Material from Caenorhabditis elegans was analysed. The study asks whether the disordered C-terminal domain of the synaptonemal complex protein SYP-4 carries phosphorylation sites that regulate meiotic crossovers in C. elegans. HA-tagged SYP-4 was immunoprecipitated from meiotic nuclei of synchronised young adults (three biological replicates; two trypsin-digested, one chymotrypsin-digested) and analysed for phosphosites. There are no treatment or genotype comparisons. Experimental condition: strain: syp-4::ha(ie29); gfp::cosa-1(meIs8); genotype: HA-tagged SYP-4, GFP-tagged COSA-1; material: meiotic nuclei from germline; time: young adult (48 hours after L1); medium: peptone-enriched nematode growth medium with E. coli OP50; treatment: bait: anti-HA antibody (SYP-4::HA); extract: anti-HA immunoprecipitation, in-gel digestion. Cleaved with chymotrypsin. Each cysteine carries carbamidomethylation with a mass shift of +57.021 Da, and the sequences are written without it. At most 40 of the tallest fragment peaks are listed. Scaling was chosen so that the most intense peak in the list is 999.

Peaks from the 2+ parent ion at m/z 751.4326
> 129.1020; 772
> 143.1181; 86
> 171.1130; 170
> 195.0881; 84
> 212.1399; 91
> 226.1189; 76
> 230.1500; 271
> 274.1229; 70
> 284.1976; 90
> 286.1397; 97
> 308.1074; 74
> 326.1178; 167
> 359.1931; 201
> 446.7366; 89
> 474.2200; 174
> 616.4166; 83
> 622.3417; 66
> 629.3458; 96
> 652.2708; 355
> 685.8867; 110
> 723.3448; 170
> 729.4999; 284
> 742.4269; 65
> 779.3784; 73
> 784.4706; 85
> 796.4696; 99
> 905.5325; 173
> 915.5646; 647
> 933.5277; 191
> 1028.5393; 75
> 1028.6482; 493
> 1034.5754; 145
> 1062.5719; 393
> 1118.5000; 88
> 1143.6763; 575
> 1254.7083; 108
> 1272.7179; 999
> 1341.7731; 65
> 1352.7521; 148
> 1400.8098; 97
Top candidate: TKEDLGEIRSKLL
Assignment confidence: firm
Other contenders: nothing close
Modified residues: none
Formula: C65H116N18O22
Calculated mass: 1500.8512 Da
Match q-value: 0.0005
Protein match: Large ribosomal subunit protein uL10 (rplp-0, Q93572)
Protein positions: 91-103
Neutral mass: 1500.851 Da
Identified fragments: 143.1181 is int(LG-CO) | 171.1130 is int(LG) | 212.1399 is b2-H2O | 230.1500 is b2 | 286.1397 is int(DLG) | 359.1931 is b3 | 474.2200 is b4 | 616.4166 is y5 | 629.3458 is b11++ | 685.8867 is b12++ | 729.4999 is y6 | 742.4269 is prec-H2O++ | 915.5646 is y8 | 1028.6482 is y9 | 1143.6763 is y10 | 1254.7083 is y11-H2O | 1272.7179 is y11 | 1352.7521 is b12-H2O | 1400.8098 is y12